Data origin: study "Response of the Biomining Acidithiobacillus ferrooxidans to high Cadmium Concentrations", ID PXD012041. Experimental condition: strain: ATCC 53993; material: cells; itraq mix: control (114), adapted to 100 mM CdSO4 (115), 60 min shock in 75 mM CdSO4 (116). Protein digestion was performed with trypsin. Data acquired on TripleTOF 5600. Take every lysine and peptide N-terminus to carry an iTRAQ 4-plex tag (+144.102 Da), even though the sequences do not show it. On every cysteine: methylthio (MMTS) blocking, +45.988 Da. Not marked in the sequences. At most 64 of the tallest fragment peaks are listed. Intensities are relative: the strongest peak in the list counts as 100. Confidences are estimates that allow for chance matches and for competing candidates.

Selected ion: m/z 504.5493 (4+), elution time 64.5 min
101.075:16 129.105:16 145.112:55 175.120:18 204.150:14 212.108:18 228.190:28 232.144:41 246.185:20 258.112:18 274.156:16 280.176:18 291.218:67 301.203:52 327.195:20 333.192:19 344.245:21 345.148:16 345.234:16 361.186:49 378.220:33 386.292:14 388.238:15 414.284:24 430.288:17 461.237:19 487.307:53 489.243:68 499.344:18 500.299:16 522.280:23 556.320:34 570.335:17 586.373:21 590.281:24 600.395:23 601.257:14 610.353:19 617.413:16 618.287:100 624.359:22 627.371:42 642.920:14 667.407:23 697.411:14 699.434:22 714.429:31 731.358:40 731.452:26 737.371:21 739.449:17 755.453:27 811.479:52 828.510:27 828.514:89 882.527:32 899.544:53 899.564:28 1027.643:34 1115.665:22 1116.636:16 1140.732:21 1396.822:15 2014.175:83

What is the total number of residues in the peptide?
The peptide is 14 residues long.

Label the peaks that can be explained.
y1 +K at 291.218 | y4 +LGR at 617.413 | y5 +N at 731.452 | y6 +P at 828.514 | y7 +A at 899.564 | y8 2+ +K at 586.373 | y9 2+ +L at 642.920 | b1 +S at 232.144 | b2 +E at 361.186 | b3 +Q at 489.243 | b4 +E at 618.287 | b5 +L at 731.358 | b7 +LK at 1116.636 | y2-NH3 at 430.288 | y3-NH3 at 487.307 | y4-NH3 at 600.395 | y5-NH3 at 714.429 | y6-NH3 at 811.479 | y7-NH3 at 882.527 | b4-NH3 at 601.257 | a1 at 204.150 | a2 at 333.192 | precursor-NH3 4+ at 500.299

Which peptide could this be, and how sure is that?
SEQELLKAPNLGRK
Chance of being right: 0.99
Other contenders: -

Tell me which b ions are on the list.
b1, b2, b3, b4, b5 and b7.

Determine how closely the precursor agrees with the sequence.
Expected m/z 504.5548; deviation -10.9 ppm.

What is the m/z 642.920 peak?
The signal at m/z 642.920 is annotated y9 2+: the last 9 residues (LKAPNLGRK), charge 2+.

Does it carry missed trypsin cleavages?
Missed cleavage count: 2; located after K7 and R13.